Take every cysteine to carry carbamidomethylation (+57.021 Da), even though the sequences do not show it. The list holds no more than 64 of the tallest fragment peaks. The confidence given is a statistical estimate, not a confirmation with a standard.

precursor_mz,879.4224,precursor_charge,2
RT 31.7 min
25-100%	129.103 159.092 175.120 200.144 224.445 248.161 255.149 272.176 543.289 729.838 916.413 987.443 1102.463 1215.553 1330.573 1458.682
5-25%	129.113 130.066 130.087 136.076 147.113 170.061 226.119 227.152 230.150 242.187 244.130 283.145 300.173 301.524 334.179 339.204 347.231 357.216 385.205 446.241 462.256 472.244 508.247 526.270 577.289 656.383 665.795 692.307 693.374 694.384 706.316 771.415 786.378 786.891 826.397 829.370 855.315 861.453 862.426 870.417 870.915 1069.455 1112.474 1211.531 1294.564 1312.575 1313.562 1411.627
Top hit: WLKDIDASHDDDVTK (99%)
Modifications: none; Molecular formula: C76H116N20O28; Calculated mass: 1756.8268 Da; Intensity explained: 70%; Bonds covered: 14 of 14; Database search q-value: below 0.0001; Protein match: Multifunctional oxoglutarate decarboxylase/oxoglutarate dehydrogenase thiamine pyrophosphate-binding subunit/dihydrolipoyllysine-residue succinyltransferase subunit (OGH68_24680, A0ABY6IBF5); Species: Streptomyces peucetius; Measured neutral mass: 1756.830 Da
Fragment assignments:
y1-H2O	129.103
y1-NH3	130.087
y1	147.113
imm. W	159.092
y2-H2O	230.150
internal LK	242.187
internal KD	244.130
y2	248.161
a2	272.176
b2	300.173
y3	347.231
internal LKD	357.216
y4	462.256
internal KDID	472.244
b4-NH3	526.270
b4	543.289
y5	577.289
b5	656.383
y12²⁺	665.795
y6	692.307
b12²⁺	706.316
y13²⁺	729.838
b6	771.415
y14²⁺	786.378
y7	829.370
parent-H2O²⁺	870.417
parent-NH3²⁺	870.915
y8	916.413
y9	987.443
y10	1102.463
y11	1215.553
y12-H2O	1312.575
y12-NH3	1313.562
y12	1330.573
b12	1411.627
y13	1458.682

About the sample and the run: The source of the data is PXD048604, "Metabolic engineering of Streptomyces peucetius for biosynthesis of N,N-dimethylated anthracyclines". The sample was taken from Streptomyces peucetius subsp. caesius. The digesting enzyme was trypsin. Instrument: Q Exactive HF; fragmentation: HCD.